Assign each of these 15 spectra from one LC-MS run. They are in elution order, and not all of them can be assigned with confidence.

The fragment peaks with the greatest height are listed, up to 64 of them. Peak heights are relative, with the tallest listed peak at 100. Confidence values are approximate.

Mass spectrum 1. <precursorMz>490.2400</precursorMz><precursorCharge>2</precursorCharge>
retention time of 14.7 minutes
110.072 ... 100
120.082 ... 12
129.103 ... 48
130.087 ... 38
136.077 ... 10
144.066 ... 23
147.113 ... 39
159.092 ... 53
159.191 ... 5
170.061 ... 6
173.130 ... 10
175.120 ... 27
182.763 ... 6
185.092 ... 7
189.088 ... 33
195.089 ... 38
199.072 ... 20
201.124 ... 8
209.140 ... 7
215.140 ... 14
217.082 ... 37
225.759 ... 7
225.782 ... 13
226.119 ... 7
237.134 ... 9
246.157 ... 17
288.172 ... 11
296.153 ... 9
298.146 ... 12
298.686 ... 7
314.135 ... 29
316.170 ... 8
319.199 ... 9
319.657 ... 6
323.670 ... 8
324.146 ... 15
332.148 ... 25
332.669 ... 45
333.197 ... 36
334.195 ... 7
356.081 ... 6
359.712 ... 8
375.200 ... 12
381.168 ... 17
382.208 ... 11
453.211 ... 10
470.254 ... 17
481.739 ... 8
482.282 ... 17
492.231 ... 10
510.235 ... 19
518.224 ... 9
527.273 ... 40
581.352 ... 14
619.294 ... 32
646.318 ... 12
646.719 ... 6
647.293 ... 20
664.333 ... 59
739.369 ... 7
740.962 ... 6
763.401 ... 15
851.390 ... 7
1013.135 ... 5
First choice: DHSLGHWK (0.35)
Fragment matches: imm. H = 110.072, imm. W = 159.092, y1-H2O = 129.103, y4 = 527.273, y1 = 147.113, y1-NH3 = 130.087, y2 = 333.197, a6 = 619.294, b6 = 647.293, b5 = 510.235, y3 = 470.254, internal GHW = 381.168, b6^2 = 324.146, b4 = 453.211, y2-NH3 = 316.170

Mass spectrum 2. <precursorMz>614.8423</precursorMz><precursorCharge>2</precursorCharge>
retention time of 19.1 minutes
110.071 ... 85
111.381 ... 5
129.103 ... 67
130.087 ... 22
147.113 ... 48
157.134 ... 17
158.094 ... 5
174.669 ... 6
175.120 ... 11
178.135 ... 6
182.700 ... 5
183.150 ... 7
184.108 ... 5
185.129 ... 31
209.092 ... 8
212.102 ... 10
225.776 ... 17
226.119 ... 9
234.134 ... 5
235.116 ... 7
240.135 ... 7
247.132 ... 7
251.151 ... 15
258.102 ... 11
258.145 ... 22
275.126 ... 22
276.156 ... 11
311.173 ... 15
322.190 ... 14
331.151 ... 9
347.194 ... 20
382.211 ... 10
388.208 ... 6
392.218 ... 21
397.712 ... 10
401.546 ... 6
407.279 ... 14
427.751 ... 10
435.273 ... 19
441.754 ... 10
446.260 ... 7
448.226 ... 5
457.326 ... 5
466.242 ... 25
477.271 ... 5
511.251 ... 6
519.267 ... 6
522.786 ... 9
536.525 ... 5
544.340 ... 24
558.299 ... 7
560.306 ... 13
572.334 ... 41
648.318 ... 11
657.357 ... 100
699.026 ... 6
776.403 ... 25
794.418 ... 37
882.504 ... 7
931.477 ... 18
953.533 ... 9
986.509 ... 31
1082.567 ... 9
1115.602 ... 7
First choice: not identified

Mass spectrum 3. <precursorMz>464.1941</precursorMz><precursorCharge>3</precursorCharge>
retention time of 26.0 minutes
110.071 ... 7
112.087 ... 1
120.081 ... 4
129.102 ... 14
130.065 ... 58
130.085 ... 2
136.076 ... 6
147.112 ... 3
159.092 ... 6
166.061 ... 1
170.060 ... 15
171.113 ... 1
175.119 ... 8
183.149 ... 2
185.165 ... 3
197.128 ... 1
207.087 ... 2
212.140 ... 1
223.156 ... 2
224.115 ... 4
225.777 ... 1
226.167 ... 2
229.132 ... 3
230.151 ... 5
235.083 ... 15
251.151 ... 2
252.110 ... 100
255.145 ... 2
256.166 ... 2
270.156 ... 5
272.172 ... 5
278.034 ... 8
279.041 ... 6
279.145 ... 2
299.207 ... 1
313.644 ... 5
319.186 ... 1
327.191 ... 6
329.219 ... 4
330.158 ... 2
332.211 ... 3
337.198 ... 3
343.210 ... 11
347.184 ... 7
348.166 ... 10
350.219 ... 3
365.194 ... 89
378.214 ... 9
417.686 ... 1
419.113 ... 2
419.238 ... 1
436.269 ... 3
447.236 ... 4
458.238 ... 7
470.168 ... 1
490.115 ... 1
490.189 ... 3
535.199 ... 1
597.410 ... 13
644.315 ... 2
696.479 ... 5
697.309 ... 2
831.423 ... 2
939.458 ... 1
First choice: no peptide assigned

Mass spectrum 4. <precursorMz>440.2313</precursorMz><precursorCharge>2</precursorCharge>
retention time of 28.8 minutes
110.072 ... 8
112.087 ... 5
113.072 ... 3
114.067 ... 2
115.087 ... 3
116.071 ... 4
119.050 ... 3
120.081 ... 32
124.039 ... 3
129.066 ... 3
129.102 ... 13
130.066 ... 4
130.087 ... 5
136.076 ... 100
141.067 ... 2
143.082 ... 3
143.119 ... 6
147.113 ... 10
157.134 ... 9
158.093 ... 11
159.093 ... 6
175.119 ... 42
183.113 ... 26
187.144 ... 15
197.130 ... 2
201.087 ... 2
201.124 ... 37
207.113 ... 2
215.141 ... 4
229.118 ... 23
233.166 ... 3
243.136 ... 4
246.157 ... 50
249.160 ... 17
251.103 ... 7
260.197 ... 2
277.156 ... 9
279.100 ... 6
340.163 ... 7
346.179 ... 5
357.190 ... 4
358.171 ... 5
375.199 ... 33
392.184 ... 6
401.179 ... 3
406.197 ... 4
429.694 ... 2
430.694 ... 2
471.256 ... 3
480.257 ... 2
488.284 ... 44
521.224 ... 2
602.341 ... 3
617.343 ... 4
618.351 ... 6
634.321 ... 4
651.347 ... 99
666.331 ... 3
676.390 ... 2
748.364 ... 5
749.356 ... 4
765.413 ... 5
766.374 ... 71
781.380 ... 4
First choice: LDYLEAR (0.98)
Modified residues: none | Precursor mass error: -2.0 ppm | Cleavages seen: 6 of 6
Fragment matches: imm. Y = 136.076, y5 = 651.347, y6 = 766.374, y2 = 246.157, y4 = 488.284, y1 = 175.119, a2 = 201.124, y3 = 375.199, b2 = 229.118, internal YL-CO = 249.160, y1-NH3 = 158.093, internal YL = 277.156, internal DY-CO = 251.103, internal DY = 279.100, b3 = 392.184, imm. R-NH3 = 112.087, y3-NH3 = 358.171, y6-H2O = 748.364, internal LE-CO = 215.141, y3-H2O = 357.190, internal LE = 243.136, y5-NH3 = 634.321, internal YLE = 406.197, y4-NH3 = 471.256, internal EA = 201.087, internal DYLE = 521.224

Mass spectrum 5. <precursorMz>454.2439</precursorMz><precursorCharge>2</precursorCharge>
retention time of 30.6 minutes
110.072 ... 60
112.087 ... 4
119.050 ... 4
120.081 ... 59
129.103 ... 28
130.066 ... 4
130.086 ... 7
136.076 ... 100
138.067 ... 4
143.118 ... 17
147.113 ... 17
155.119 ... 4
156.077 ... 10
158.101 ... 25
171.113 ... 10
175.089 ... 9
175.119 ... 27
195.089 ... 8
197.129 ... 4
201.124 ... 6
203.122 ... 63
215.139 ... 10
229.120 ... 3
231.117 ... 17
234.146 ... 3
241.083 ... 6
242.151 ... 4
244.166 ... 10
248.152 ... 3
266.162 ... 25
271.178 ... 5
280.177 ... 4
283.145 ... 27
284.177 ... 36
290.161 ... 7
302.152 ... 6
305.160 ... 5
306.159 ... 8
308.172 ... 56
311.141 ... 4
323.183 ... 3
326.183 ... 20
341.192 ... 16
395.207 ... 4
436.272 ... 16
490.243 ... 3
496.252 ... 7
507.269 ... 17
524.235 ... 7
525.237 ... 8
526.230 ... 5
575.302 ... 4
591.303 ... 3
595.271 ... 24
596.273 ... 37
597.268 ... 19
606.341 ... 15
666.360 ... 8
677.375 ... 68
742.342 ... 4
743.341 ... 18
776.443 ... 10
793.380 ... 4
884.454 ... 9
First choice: MVAVANFR (0.85)
Modified residues: none | Precursor mass error: -1.4 ppm | Cleavages seen: 5 of 7
Fragment matches: y6 = 677.375, a2 = 203.122, imm. F = 120.081, y1 = 175.119, y4 = 507.269, b2 = 231.117, y5 = 606.341, y7 = 776.443, b3 = 302.152, y2-NH3 = 305.160, internal AVA = 242.151, imm. R-NH3 = 112.087, y4-NH3 = 490.243

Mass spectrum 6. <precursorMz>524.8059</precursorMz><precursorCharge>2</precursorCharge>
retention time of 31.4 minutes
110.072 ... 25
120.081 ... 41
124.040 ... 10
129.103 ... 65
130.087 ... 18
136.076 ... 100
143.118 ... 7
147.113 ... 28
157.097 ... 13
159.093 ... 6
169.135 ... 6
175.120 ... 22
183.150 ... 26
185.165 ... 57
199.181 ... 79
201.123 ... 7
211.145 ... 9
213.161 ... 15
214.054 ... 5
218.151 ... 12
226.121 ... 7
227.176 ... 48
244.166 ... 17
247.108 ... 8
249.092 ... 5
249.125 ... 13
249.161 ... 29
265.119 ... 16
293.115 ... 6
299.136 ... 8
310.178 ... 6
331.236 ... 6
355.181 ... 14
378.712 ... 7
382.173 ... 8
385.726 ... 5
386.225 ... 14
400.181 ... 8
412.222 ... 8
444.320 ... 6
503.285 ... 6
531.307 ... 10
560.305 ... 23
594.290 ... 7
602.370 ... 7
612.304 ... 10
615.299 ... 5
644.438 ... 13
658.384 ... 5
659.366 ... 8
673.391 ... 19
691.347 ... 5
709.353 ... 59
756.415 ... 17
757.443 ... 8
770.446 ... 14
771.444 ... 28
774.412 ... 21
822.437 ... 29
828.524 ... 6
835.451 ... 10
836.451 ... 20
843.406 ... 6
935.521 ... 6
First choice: GVTM[Oxidation]TVLLAK (0.90)
Modified residues: oxidation on M4 | Precursor mass error: -2.4 ppm | Cleavages seen: 6 of 9
Fragment matches: a2 = 129.103, y1 = 147.113, y1-NH3 = 130.087, y6 = 644.438, b2 = 157.097, y2 = 218.151, y2-NH3 = 201.123, y8-CH4SO = 828.524, y4 = 444.320, y3 = 331.236

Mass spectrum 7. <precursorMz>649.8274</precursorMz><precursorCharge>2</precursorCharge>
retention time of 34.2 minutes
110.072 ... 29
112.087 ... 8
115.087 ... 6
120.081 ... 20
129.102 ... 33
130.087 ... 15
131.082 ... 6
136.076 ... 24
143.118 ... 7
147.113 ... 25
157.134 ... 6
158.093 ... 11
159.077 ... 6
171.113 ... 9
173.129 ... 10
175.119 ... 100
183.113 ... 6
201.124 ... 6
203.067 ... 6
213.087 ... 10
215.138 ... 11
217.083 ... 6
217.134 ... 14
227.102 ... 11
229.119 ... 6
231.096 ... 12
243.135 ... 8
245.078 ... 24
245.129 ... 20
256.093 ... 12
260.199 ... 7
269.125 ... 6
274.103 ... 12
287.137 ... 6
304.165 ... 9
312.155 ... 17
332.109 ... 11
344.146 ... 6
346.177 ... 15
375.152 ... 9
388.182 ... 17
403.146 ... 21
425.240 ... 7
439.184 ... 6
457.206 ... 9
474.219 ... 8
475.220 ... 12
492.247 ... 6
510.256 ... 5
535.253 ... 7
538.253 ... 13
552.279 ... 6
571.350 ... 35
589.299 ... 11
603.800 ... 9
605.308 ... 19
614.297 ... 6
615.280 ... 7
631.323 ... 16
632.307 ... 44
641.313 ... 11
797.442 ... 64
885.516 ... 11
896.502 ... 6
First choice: ASDEVPEPDVIK (0.99)
Modified residues: none | Precursor mass error: +0.1 ppm | Cleavages seen: 7 of 11
Fragment matches: y7 = 797.442, y5 = 571.350, y1-H2O = 129.102, y1 = 147.113, b4 = 403.146, y11-H2O^2 = 605.308, internal PDV = 312.155, y1-NH3 = 130.087, internal PEPDV = 538.253, b3-H2O = 256.093, b3 = 274.103, precursor-NH3^2 = 641.313, internal SDE = 332.109, a4 = 375.152, internal PDVI = 425.240, y2 = 260.199, internal DEV = 344.146, y8 = 896.502, a2 = 131.082, internal PEPD = 439.184, b2 = 159.077

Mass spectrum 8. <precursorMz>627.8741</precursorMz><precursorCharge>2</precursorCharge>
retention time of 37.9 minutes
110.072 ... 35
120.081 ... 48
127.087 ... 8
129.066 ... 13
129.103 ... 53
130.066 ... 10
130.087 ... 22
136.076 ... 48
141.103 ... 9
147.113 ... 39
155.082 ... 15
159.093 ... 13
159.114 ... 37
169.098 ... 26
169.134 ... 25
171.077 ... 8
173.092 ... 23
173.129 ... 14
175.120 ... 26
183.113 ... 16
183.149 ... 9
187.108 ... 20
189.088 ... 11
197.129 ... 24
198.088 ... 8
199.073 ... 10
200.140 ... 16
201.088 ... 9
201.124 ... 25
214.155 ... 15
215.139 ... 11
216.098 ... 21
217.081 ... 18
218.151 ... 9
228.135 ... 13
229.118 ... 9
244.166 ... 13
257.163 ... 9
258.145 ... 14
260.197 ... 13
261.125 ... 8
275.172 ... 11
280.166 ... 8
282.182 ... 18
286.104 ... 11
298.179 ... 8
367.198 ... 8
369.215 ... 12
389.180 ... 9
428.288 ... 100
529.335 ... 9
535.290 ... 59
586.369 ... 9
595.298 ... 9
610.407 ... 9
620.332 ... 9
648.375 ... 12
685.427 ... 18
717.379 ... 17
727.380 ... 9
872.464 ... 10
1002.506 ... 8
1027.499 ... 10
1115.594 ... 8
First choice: QLNTIVSAPIAK (0.60)
Fragment matches: y4 = 428.288, y1-H2O = 129.103, y1 = 147.113, y2-NH3 = 201.124, y1-NH3 = 130.087, y7 = 685.427, y2-H2O = 200.140, a2 = 214.155, y2 = 218.151

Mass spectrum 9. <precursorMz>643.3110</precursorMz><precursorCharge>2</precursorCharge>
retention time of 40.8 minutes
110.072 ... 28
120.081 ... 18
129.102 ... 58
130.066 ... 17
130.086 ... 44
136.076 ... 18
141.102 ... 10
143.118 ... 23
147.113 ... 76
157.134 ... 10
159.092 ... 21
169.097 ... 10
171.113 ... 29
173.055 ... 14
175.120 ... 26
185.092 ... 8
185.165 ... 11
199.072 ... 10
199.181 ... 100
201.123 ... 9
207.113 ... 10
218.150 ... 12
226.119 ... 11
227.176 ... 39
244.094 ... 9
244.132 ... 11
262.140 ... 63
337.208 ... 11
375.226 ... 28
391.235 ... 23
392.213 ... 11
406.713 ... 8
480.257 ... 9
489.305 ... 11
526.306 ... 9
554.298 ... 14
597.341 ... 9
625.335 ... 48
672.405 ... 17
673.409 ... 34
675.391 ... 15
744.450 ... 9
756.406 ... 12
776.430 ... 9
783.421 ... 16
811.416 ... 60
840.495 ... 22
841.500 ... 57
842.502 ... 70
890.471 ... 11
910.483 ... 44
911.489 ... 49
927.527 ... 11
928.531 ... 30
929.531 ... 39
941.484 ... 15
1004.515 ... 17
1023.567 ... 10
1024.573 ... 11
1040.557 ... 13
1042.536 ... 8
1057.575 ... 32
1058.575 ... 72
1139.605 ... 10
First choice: DGATGQYLTGFR (0.85)
Modified residues: none | Precursor mass error: -1.9 ppm | Cleavages seen: 6 of 11
Fragment matches: y1 = 175.120, imm. Y = 136.076, imm. F = 120.081, y8 = 941.484, b2 = 173.055, y6 = 756.406, y4 = 480.257, b3 = 244.094, y9 = 1042.536

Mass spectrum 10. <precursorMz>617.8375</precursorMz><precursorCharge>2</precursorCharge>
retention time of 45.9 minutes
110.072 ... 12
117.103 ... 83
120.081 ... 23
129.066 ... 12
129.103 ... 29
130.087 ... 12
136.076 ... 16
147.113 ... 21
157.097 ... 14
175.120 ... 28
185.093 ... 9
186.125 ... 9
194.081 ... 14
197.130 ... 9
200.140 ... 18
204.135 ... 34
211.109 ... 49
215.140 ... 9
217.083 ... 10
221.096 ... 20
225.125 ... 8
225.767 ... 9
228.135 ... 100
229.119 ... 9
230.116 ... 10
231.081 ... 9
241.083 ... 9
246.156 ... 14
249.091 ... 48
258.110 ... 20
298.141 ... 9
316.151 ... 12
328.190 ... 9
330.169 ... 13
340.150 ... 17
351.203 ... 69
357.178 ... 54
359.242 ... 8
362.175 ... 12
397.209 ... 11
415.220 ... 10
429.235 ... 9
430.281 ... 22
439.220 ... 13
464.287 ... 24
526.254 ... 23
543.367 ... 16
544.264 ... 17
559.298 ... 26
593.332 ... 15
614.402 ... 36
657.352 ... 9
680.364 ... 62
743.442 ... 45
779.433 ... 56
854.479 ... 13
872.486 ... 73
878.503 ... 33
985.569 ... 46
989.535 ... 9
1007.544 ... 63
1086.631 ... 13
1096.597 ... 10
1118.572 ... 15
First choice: VQEVVSEIFGK (0.99)
Modified residues: none | Precursor mass error: -0.0 ppm | Cleavages seen: 9 of 10
Fragment matches: b2 = 228.135, y3 = 351.203, y9 = 1007.544, y6 = 680.364, y7 = 779.433, b3 = 357.178, b2-NH3 = 211.109, y2 = 204.135, y8 = 878.503, y1-H2O = 129.103, y10-H2O^2 = 559.298, y4 = 464.287, imm. F = 120.081, y1 = 147.113, internal QE = 258.110, a2 = 200.140, b3-NH3 = 340.150, y5 = 593.332, y10-NH3 = 1118.572, internal SEI = 330.169, b4-NH3 = 439.220, y1-NH3 = 130.087, internal VSE = 316.151, internal EVVS = 415.220, internal SE = 217.083, internal QE-CO = 230.116, internal VSE-H2O = 298.141, y9-H2O = 989.535, y2-H2O = 186.125, internal VSEI = 429.235, internal EV = 229.119, internal EVV = 328.190

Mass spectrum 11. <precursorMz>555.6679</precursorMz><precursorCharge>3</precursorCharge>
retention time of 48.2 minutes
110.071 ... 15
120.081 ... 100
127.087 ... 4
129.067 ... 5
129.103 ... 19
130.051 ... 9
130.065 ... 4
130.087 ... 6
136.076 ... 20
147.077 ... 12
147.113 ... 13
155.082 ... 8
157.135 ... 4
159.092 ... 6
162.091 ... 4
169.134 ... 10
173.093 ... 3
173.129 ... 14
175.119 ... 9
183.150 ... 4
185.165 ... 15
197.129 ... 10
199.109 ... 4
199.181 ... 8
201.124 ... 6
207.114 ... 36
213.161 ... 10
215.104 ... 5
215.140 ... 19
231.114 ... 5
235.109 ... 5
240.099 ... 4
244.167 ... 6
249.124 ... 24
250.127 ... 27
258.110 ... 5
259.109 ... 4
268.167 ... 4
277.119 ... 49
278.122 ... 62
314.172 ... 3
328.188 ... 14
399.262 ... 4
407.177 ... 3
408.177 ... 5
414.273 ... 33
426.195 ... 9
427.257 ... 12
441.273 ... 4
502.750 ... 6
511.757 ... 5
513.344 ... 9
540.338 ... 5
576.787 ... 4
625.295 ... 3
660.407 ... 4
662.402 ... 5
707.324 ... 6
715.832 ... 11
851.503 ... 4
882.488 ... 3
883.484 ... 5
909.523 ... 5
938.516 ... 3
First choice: no confident match

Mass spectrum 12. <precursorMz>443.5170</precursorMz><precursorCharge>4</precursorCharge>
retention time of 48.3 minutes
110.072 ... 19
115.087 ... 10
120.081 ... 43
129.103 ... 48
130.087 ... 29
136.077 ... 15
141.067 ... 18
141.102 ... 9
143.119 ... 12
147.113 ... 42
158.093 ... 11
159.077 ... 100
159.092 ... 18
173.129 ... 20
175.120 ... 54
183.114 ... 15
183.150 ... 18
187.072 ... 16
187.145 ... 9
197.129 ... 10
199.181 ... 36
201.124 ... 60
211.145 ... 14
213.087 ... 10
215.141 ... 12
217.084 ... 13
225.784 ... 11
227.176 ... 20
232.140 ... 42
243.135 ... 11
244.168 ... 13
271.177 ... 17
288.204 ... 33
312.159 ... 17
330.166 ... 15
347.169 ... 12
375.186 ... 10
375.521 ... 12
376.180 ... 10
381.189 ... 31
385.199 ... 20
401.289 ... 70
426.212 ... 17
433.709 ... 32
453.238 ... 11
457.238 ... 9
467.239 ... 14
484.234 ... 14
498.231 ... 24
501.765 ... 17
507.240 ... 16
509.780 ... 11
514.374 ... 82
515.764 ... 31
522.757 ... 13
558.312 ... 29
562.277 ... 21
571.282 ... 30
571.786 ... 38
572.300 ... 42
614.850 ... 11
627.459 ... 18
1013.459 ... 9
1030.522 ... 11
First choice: unassigned

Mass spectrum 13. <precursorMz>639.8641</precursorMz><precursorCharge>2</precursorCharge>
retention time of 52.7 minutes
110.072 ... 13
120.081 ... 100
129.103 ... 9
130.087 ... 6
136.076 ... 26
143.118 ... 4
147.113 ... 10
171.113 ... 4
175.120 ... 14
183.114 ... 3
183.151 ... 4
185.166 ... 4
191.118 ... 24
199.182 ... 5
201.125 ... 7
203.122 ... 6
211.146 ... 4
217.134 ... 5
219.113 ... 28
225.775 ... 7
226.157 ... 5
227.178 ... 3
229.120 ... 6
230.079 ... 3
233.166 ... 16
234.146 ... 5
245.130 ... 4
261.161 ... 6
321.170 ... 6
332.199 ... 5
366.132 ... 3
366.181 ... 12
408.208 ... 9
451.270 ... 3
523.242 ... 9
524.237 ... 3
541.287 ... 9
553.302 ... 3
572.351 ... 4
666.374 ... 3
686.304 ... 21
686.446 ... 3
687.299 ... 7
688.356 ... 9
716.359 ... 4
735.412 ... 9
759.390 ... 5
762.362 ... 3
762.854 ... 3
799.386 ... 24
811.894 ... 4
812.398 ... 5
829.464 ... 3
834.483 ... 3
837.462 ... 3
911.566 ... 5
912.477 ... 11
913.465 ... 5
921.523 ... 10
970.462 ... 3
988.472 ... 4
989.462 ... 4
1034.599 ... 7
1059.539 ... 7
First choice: FPLSVYGVVAAR (0.80)
Fragment matches: imm. F = 120.081, imm. Y = 136.076, y1 = 175.120, y9 = 921.523, y7 = 735.412, y10 = 1034.599, a2 = 217.134, y6 = 572.351, b2 = 245.130, y8 = 834.483

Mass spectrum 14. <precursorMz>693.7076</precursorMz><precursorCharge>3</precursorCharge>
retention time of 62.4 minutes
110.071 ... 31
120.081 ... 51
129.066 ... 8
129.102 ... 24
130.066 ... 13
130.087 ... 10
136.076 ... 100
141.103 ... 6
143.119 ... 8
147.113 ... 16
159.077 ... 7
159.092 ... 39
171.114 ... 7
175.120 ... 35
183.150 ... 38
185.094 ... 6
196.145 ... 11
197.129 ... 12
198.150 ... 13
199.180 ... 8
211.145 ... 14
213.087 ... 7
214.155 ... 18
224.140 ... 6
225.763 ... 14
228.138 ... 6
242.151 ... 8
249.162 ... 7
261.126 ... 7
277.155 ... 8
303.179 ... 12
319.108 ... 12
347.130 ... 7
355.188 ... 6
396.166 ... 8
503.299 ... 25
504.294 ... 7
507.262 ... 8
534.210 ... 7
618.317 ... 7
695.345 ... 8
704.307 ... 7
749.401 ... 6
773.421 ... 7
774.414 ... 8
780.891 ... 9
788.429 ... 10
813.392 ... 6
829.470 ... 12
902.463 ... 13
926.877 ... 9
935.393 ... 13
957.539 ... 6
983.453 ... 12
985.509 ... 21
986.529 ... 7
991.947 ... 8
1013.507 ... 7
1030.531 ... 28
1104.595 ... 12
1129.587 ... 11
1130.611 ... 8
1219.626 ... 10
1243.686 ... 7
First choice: QILYASAIDFQHLLQYR (0.75)
Fragment matches: imm. Y = 136.076, imm. F = 120.081, y1 = 175.120, imm. H = 110.071, a2 = 214.155, y6 = 829.470, y8 = 1104.595, y9 = 1219.626, b2 = 242.151, b2-H2O = 224.140

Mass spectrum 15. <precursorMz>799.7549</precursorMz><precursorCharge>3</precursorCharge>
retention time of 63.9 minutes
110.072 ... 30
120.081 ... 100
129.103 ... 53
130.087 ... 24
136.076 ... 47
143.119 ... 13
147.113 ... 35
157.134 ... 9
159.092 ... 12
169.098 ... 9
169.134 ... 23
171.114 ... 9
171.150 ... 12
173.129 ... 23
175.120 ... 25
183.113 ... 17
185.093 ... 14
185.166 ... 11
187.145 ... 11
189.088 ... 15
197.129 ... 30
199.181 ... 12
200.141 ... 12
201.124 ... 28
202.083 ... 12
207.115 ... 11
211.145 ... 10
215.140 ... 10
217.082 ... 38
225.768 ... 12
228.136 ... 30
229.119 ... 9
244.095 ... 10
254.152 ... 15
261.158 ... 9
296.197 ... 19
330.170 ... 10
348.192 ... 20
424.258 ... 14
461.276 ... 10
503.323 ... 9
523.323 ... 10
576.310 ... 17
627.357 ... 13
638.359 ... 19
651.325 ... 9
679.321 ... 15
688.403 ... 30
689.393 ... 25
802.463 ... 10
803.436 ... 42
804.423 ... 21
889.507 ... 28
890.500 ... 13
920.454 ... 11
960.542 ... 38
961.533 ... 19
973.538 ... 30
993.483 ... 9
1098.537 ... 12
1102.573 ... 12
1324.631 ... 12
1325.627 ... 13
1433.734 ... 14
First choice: INEGQHPFSLSNIASILDISNK (0.99)
Modified residues: none | Precursor mass error: +3.9 ppm | Cleavages seen: 12 of 21 | Protein's organism: Triticum aestivum
Fragment matches: imm. F = 120.081, y1-H2O = 129.103, y9 = 960.542, y1 = 147.113, imm. H = 110.072, b2 = 228.136, y8 = 889.507, y6 = 689.393, y1-NH3 = 130.087, y3 = 348.192, y5 = 576.310, b6 = 679.321, b12 iso1 = 1325.627, a2 = 200.141, b12 = 1324.631, y7 = 802.463, y4 = 461.276, y2 = 261.158, a6 = 651.325

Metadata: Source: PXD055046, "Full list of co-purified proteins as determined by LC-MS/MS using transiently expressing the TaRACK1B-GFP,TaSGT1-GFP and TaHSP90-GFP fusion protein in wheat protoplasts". This one is from Triticum aestivum. GFP-tagged wheat proteins TaRACK1B, TaSGT1 and TaHSP90 were transiently expressed in wheat protoplasts and immunoprecipitated to identify their co-purifying interacting proteins by LC-MS/MS. Each run holds the pull-down of one bait protein. Protoplasts harvested 16 h after transfection, lysed, immunoprecipitated on beads, glycine elution; SDS lysis, overnight trypsin digestion, C18 desalting; nanoLC (Easy nLC) Q Exactive LC-MS/MS, data-dependent acquisition. Experimental condition: material: protoplasts; genotype: transient expression of TaSGT1-GFP; treatment: bait TaSGT1-GFP; time: 16 h after transfection; extract: immunoprecipitation eluate. Enzymatic digestion was performed using trypsin. Fragmentation | HCD.